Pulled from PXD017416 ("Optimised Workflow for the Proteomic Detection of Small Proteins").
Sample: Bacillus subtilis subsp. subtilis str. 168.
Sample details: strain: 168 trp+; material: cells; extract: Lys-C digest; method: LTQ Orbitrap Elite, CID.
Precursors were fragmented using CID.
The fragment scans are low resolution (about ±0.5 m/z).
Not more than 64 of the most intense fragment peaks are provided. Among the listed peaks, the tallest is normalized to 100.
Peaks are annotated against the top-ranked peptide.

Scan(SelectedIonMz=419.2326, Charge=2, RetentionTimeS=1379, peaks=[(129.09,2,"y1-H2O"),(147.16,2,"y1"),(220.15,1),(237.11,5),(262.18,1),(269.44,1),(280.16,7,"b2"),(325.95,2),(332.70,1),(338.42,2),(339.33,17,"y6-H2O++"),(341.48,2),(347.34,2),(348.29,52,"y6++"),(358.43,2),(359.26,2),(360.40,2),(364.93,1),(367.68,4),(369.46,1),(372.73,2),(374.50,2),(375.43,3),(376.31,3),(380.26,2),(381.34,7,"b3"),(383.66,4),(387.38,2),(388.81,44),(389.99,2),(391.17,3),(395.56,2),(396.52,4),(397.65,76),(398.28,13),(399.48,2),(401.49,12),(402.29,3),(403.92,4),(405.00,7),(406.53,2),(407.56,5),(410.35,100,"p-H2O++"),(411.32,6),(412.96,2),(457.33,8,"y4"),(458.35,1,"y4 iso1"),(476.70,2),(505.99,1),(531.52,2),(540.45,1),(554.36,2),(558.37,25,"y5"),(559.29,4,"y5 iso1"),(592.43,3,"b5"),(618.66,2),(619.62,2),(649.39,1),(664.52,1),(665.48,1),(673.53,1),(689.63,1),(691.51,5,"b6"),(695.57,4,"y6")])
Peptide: [+43.0058]-VHTPNVK [highly likely]
Modifications: carbamylation on the N-terminus | Molecular formula: C36H60N12O11 | Monoisotopic mass: 836.4505 Da | Mass error: +0.2 ppm | Explained intensity: 49% | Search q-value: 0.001 | Taxon: Bacillus subtilis | Observed mass: 836.451 Da | Order taken from the database: P4-N5